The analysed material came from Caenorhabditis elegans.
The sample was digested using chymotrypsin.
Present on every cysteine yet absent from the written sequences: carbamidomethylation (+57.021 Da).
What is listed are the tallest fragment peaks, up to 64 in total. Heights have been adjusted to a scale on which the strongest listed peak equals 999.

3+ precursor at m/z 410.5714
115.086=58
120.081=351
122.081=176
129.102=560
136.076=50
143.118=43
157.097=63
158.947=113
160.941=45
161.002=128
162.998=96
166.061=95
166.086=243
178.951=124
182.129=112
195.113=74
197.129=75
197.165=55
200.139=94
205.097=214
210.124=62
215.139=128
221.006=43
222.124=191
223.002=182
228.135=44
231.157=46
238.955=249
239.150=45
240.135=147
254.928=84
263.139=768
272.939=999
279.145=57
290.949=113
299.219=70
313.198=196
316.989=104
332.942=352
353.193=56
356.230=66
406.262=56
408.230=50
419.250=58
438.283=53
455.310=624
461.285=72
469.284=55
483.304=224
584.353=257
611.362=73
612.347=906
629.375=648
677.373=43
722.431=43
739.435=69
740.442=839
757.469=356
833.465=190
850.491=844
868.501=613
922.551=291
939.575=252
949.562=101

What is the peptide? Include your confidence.
GVRGIEKQVPF (confidence 99%)

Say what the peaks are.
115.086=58 unknown
120.081=351 imm(F)
122.081=176 unknown
129.102=560 a2
136.076=50 unknown
143.118=43 unknown
157.097=63 b2
158.947=113 unknown
160.941=45 unknown
161.002=128 unknown
162.998=96 unknown
166.061=95 unknown
166.086=243 y1
178.951=124 unknown
182.129=112 unknown
195.113=74 unknown
197.129=75 internal VP
197.165=55 unknown
200.139=94 internal QV-CO
205.097=214 unknown
210.124=62 unknown
215.139=128 unknown
221.006=43 unknown
222.124=191 unknown
223.002=182 unknown
228.135=44 internal QV
231.157=46 unknown
238.955=249 unknown
239.150=45 unknown
240.135=147 unknown
254.928=84 unknown
263.139=768 y2
272.939=999 unknown
279.145=57 unknown
290.949=113 unknown
299.219=70 unknown
313.198=196 b3
316.989=104 unknown
332.942=352 unknown
353.193=56 b4-NH3
356.230=66 internal KQV
406.262=56 unknown
408.230=50 unknown
419.250=58 unknown
438.283=53 unknown
455.310=624 a5
461.285=72 unknown
469.284=55 unknown
483.304=224 b5
584.353=257 a6
611.362=73 unknown
612.347=906 b6
629.375=648 unknown
677.373=43 unknown
722.431=43 b7-H2O
739.435=69 unknown
740.442=839 b7
757.469=356 unknown
833.465=190 unknown
850.491=844 b8-H2O
868.501=613 b8
922.551=291 unknown
939.575=252 unknown
949.562=101 b9-H2O

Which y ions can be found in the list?
y1 and y2.

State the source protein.
arginine kinase (CELE_F32B5.1, O01854), residues 320 to 330; it is shared, with other genes numbering 1.